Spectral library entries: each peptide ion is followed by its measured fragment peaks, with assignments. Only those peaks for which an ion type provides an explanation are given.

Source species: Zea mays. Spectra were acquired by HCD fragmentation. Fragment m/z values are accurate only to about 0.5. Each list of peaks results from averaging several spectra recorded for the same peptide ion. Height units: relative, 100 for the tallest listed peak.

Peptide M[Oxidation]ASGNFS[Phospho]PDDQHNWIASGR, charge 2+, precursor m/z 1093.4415
175.1 = 48 = y1
219.1 = 20 = b2
232.1 = 22 = y2
319.2 = 35 = y3
390.3 = 72 = y4
486.3 = 21 = y5-NH3
503.3 = 45 = y5
689.4 = 63 = y6
698.4 = 29 = y12^2
803.5 = 43 = y7
804.6 = 26 = y7 M+1
863.6 = 32 = y15-H3PO4^2
935.5 = 21 = y17-H3PO4^2
940.5 = 25 = y8
1044.6 = 100 = p-H3PO4^2
1068.6 = 41 = y9
1069.6 = 19 = y9 M+1
1183.6 = 21 = y10
Estimated confidence: 0.85
Other contenders: M[Oxidation]AS[Phospho]GNFSPDDQHNWIASGR (confidence 0.15)

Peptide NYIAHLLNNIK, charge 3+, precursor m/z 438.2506
135.9 = 78 = imm. Y
147.1 = 45 = y1
250.2 = 50 = a2
260.2 = 9 = y2
261.2 = 12 = b2-NH3
278.2 = 12 = b2
374.3 = 14 = y3
426.4 = 68 = y7^2
444.3 = 14 = b4-H2O
461.9 = 67 = y8^2
488.3 = 42 = y4
489.4 = 7 = y4 M+1
518.3 = 12 = y9^2 or b9-H2O^2
599.9 = 8 = y10^2
601.5 = 66 = y5
602.5 = 13 = y5 M+1
714.6 = 100 = y6
715.6 = 18 = y6 M+1
851.6 = 16 = y7
922.7 = 7 = y8
Estimated confidence: 0.99

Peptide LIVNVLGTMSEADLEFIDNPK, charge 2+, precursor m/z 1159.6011
147.1 = 24 = y1
199.3 = 74 = a2
226.2 = 23 = y2-H2O
227.2 = 100 = b2
244.2 = 40 = y2
326.3 = 34 = b3
340.3 = 35 = y3-H2O
358.2 = 40 = y3
423.4 = 29 = b4-NH3
440.3 = 82 = b4
456.3 = 27 = y4-NH3
473.4 = 35 = y4
511.5 = 29 = a5
522.4 = 50 = b5-NH3
539.4 = 69 = b5
586.5 = 35 = y5
733.5 = 47 = y6
792.6 = 24 = b8-H2O
862.5 = 39 = y7
975.7 = 47 = y8
1090.7 = 24 = y9
1161.6 = 34 = y10
1290.8 = 27 = y11
1377.8 = 79 = y12
1378.9 = 29 = y12 M+1
1508.8 = 35 = y13
1610.0 = 22 = y14
1666.9 = 81 = y15
1667.9 = 42 = y15 M+1
1779.9 = 52 = y16
1780.9 = 28 = y16 M+1
Estimated confidence: 0.99

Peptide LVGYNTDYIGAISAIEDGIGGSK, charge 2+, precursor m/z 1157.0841
185.2 = 30 = a2
213.2 = 36 = b2
252.2 = 20 = b3-H2O
270.2 = 35 = b3
330.2 = 19 = y4-H2O
348.2 = 31 = y4
518.4 = 50 = y6
547.4 = 18 = b5
631.4 = 20 = b6-NH3
633.4 = 24 = y7
762.5 = 33 = y8
875.6 = 22 = y9
909.5 = 20 = b8-NH3
946.6 = 22 = y10
1146.7 = 30 = y12
1217.7 = 23 = y13
1274.8 = 100 = y14
1275.7 = 32 = y14 M+1
1387.8 = 34 = y15
1388.9 = 20 = y15 M+1
1551.0 = 18 = y16
Estimated confidence: 0.99

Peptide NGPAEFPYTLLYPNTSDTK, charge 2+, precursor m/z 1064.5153
252.1 = 11 = b3-NH3
269.2 = 11 = b3
340.3 = 4 = b4
451.2 = 7 = b5-H2O
469.3 = 7 = b5
551.4 = 7 = y5
598.4 = 9 = b6-H2O
744.4 = 10 = y7-H2O
762.5 = 100 = y7
925.5 = 36 = y8
926.5 = 10 = y8 M+1
1038.6 = 16 = y9
1151.7 = 11 = y10
1152.7 = 3 = y10 M+1
1252.7 = 9 = y11
1348.8 = 2 = b12-H2O
1512.9 = 52 = y13
1513.9 = 21 = y13 M+1
1660.0 = 12 = y14
Estimated confidence: 0.99

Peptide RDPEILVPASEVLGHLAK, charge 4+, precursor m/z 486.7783
147.1 = 12 = y1
185.2 = 6 = b3^2
218.2 = 7 = y2
272.1 = 15 = b2
331.3 = 8 = y3
374.6 = 18 = y11^3
468.4 = 11 = y4
477.5 = 9 = y9^2
481.3 = 5 = b4-NH3
498.3 = 63 = b4
499.3 = 14 = b4 M+1
525.4 = 23 = y5
526.3 = 5 = y5 M+1
552.4 = 10 = y11-H2O^2 or y16-H2O^3
561.5 = 49 = y11^2
583.4 = 17 = a5
611.4 = 100 = b5
612.4 = 20 = b5 M+1
638.5 = 28 = y6
639.5 = 8 = y6 M+1
696.5 = 31 = a6
724.5 = 93 = b6
725.5 = 28 = b6 M+1
737.5 = 21 = y7
738.5 = 5 = y7 M+1
807.5 = 7 = b15^2
823.5 = 13 = b7
824.6 = 5 = b7 M+1
953.6 = 34 = y9
954.7 = 11 = y9 M+1
1024.7 = 20 = y10
1025.6 = 8 = y10 M+1
Estimated confidence: 0.99